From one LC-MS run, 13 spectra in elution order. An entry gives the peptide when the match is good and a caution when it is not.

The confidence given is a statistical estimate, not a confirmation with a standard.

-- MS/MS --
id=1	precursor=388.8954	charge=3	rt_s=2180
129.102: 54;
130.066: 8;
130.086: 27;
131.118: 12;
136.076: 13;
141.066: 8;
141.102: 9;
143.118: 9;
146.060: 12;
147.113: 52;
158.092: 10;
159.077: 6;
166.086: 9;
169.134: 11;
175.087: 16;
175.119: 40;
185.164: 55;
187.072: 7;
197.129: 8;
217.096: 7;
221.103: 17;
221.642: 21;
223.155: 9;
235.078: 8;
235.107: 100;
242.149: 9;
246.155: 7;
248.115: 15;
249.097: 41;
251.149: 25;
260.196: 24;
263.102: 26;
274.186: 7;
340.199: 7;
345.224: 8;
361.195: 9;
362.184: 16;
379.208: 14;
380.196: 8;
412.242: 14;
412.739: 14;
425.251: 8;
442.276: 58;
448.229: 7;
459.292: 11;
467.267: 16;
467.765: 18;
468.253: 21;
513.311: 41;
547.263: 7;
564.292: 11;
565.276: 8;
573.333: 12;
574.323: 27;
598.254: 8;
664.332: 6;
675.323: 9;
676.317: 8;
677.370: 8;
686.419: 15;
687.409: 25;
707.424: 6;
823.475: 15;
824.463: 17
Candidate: no reliable match

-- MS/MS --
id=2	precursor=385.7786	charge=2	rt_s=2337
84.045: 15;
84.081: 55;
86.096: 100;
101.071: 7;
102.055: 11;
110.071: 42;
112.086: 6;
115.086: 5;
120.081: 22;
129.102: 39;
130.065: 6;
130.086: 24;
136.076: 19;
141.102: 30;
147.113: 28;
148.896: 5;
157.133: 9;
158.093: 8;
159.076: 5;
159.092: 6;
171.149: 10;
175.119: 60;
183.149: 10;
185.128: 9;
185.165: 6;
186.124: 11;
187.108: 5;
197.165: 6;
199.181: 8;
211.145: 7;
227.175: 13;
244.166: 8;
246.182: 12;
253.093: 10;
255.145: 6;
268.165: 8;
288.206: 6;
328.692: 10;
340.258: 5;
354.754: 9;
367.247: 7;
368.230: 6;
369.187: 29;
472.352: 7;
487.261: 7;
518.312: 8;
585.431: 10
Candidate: unidentified

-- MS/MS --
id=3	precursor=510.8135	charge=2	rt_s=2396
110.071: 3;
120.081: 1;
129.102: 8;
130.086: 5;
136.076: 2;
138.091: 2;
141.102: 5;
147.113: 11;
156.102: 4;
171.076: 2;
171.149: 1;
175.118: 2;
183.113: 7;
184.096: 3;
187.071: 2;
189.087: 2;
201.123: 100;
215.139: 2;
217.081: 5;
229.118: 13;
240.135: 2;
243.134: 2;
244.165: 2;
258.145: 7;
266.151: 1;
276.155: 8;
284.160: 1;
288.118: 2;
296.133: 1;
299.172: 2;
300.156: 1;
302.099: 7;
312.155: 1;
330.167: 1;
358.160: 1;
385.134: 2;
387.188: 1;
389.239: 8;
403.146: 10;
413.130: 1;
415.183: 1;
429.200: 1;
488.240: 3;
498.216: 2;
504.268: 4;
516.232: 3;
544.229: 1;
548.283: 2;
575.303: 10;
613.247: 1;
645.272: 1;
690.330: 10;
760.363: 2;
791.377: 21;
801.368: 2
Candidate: no reliable match
Seems to contain ions of: DLTDADLEK, 2+, precursor 510.25. Ions: 147.11 (y1); 229.12 (b2); 276.16 (y2); 330.17 (b3); 389.24 (y3); 504.27 (y4); 516.23 (b5); 575.30 (y5); 690.33 (y6); 791.38 (y7)

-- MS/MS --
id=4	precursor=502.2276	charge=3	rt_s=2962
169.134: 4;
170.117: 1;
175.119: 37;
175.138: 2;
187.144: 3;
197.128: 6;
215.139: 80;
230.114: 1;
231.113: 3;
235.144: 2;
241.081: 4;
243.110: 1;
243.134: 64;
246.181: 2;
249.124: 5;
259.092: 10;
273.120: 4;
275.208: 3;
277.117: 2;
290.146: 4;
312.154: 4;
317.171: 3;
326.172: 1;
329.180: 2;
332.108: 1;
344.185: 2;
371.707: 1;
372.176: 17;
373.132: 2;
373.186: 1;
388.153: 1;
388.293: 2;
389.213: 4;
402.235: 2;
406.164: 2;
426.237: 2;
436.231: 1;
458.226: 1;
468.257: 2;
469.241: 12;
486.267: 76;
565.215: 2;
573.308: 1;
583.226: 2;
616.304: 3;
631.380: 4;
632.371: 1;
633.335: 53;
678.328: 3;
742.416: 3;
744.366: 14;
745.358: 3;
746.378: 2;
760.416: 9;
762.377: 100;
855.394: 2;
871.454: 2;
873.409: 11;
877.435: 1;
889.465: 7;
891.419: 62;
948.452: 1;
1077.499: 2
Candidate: unassigned
Seems to contain ions of: IEEFPVDR, 2+, precursor 502.76. Ions: 175.12 (y1); 243.13 (b2); 290.15 (y2); 372.18 (b3); 389.21 (y3); 486.27 (y4); 633.34 (y5); 762.38 (y6); 891.42 (y7)

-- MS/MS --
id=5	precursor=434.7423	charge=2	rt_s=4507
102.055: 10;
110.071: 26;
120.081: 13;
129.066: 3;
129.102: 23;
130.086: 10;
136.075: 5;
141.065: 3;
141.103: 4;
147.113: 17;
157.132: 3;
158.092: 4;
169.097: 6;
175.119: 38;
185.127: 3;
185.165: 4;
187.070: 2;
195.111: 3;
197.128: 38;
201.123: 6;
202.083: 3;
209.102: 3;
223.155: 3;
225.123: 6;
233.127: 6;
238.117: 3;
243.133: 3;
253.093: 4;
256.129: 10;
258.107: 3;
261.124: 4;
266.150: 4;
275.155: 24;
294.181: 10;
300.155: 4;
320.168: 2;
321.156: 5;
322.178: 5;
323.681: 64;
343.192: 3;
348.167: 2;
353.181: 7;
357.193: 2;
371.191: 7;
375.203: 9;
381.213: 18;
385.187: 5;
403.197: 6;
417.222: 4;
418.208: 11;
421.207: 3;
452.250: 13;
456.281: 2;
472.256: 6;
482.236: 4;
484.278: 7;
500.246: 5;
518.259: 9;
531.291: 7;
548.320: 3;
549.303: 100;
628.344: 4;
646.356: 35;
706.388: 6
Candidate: unknown

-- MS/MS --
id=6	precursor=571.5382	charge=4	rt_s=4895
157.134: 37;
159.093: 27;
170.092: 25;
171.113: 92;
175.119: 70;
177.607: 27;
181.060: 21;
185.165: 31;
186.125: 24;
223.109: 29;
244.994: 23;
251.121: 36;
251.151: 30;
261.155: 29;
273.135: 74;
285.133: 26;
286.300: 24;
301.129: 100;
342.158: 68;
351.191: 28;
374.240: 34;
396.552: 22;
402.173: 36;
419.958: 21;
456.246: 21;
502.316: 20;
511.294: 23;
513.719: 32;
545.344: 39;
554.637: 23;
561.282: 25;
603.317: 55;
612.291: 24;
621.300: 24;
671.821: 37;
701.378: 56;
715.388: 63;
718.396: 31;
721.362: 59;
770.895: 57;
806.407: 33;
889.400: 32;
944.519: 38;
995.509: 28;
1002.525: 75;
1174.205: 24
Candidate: HYTPENFHLTQSIGFHLNK, 0.90
Calculated mass: 2282.1232 Da
Explained intensity: 28%
Bond coverage: 8 of 18
Protein match: Regulatory protein, MarR family (Rmet_1601, Q1LMZ2)
Protein's organism: Cupriavidus metallidurans
Peak identities: 261.16 (y2); 374.24 (y3); 511.29 (y4); 715.39 (y6); 301.13 (b2); 402.17 (b3); 889.40 (b7); 513.72 (b8 2+); 273.14 (a2); 342.16 (int GFH)

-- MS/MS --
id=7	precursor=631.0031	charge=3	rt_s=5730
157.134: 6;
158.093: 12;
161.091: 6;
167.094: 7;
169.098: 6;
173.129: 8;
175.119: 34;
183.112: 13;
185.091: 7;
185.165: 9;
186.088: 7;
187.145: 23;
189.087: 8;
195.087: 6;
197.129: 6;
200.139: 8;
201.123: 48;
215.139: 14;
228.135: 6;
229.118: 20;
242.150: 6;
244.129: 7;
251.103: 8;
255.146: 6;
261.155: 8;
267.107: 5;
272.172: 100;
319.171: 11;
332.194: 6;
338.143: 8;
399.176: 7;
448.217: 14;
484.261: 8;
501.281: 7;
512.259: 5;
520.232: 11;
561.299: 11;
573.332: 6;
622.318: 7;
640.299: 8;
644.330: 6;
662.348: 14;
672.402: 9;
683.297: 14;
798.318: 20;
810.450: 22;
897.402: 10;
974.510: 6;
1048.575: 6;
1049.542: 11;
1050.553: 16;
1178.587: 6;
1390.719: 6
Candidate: not identified

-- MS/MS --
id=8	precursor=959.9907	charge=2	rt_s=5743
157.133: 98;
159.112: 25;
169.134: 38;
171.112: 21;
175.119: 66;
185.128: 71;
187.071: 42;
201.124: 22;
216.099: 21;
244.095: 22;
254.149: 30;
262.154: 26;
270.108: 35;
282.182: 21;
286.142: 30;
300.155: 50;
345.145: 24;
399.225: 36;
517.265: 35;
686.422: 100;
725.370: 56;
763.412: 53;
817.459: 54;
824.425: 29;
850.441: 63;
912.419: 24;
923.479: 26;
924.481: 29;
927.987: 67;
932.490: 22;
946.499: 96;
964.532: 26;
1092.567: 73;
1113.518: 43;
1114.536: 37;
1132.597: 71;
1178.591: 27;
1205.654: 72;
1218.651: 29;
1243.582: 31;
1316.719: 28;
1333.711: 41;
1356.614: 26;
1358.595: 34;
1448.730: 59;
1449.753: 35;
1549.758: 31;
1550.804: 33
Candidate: GEIATNQIELSPYLQSR, 0.90
Calculated mass: 1917.9796 Da
Explained intensity: 29%
Bond coverage: 9 of 16
Protein match: 2,5-diketo-D-gluconate reductase B (dkgB, Q1LCA3)
Protein's organism: Cupriavidus metallidurans
Peak identities: 175.12 (y1); 262.15 (y2); 763.41 (y6); 850.44 (y7); 1092.57 (y9); 1205.65 (y10); 1333.71 (y11); 187.07 (b2); 300.16 (b3); 946.50 (y8-NH3)
Another precursor seems to contribute: LGIDYNETTADGC[Carbamidomethyl]FTLK, 2+, precursor 959.45. Ions: 171.11 (b2); 399.23 (b4); 725.37 (y6); 1113.52 (y10); 1356.61 (y12)

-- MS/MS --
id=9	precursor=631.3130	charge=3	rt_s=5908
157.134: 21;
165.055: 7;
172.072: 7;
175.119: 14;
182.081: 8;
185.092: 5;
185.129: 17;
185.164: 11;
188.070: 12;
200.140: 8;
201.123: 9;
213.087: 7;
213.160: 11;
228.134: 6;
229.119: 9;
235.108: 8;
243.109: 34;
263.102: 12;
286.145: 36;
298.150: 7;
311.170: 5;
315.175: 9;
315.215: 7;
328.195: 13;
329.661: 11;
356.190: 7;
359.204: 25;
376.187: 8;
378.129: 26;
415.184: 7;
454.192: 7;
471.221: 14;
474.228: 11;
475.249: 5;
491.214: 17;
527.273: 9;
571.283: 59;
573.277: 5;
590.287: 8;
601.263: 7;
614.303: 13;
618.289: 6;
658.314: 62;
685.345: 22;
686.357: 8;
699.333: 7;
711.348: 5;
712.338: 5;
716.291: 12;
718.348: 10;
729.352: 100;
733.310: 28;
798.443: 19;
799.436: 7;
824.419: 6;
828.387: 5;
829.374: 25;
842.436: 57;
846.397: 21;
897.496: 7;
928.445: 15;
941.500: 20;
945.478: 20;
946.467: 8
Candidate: not identified

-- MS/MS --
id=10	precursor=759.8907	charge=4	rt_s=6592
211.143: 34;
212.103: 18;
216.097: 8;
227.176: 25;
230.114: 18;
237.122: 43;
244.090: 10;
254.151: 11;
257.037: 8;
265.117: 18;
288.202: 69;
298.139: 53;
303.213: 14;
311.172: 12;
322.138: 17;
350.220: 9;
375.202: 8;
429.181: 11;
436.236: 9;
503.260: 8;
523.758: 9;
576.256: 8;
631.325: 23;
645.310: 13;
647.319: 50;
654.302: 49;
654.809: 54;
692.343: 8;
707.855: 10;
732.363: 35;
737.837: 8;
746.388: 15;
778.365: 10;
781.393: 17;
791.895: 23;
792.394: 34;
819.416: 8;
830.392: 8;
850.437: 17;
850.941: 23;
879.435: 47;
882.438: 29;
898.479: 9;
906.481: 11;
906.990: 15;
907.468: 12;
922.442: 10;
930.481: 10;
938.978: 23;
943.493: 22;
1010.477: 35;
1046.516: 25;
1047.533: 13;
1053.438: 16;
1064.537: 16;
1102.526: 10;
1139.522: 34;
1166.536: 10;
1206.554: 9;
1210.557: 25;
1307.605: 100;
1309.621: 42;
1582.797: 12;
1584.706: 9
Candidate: unidentified

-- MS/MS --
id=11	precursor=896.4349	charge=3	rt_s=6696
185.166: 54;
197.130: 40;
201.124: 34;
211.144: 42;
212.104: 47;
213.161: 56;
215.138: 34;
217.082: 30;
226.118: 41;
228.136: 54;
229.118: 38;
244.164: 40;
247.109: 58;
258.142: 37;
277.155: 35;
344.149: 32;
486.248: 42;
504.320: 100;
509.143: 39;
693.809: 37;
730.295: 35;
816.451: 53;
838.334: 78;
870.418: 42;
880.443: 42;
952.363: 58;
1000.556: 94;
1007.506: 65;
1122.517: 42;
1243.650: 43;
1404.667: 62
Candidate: IYAHLTETDC[Carbamidomethyl]TVYLDTTGEPLFK, 0.60
Peak identities: 504.32 (y4); 1007.51 (y9); 277.16 (b2); 1404.67 (b12); 693.81 (b12-H2O 2+)

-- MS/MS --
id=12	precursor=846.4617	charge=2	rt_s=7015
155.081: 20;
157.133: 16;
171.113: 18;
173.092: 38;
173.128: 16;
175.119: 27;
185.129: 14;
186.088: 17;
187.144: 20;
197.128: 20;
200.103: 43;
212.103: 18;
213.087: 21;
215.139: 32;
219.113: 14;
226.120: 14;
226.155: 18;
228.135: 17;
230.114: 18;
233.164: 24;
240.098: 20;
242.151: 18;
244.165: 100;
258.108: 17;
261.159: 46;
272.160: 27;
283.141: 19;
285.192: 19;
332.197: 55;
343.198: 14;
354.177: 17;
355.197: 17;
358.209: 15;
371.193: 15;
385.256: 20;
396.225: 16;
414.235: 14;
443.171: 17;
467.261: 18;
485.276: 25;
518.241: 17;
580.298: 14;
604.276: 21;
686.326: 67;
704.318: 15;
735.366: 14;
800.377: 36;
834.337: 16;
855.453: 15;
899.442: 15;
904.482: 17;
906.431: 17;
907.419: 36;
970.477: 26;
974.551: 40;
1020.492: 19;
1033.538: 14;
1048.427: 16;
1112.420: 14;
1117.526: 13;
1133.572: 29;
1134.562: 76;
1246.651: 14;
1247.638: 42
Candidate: TAVAFDLPVVVSTSASK, 0.50; LFALINLGDTQQTTR isolated at M+1, 0.20
Different peptides fit this precursor.
Peak identities (top candidate): 580.30 (y6); 974.55 (y10); 173.09 (b2); 272.16 (b3); 343.20 (b4); 155.08 (b2-H2O); 244.17 (a3)
Another precursor seems to contribute: AAPDGYTIGISTVSTMAVNPAC[Carbamidomethyl]NPK, 3+, precursor 845.75. Ions: 358.21 (y3); 518.24 (y4); 686.33 (y6); 899.44 (y8); 970.48 (y9)

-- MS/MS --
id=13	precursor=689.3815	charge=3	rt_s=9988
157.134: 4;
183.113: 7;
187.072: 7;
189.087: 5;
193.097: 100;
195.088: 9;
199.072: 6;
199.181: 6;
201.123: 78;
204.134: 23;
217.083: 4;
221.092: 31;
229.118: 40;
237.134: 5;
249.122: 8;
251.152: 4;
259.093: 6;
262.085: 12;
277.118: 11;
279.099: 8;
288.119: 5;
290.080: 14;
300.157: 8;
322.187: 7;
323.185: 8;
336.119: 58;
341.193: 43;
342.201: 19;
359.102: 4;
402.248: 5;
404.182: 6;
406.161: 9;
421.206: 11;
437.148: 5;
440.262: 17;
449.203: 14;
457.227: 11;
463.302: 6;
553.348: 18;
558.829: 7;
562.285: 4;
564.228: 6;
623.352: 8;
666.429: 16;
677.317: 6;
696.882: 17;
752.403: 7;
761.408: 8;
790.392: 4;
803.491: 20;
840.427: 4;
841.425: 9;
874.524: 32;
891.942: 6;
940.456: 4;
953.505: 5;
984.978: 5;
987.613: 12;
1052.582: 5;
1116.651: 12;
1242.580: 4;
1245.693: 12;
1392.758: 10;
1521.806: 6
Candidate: no confident match
Seems to contain ions of: GYDILDIADTC[Carbamidomethyl]EFEEIAHLLVHGK, 4+, precursor 690.34. Ions: 204.13 (y2); 221.09 (b2); 336.12 (b3); 341.19 (y3); 440.26 (y4); 449.20 (b4); 553.35 (y5); 562.29 (b5); 666.43 (y6); 677.32 (b6); 803.49 (y7); 874.52 (y8); 987.61 (y9); 1116.65 (y10); 1245.69 (y11); 1392.76 (y12); 1521.81 (y13)

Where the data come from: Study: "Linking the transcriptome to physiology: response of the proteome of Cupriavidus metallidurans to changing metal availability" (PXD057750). Derived from Cupriavidus metallidurans CH34. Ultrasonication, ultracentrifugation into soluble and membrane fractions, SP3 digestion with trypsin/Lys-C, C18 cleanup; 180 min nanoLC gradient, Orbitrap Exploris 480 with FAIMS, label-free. The sample: medium: Tris-buffered mineral salt medium with sodium gluconate. Digestion: trypsin. Precursors were fragmented using HCD; instrument: Orbitrap Exploris 480.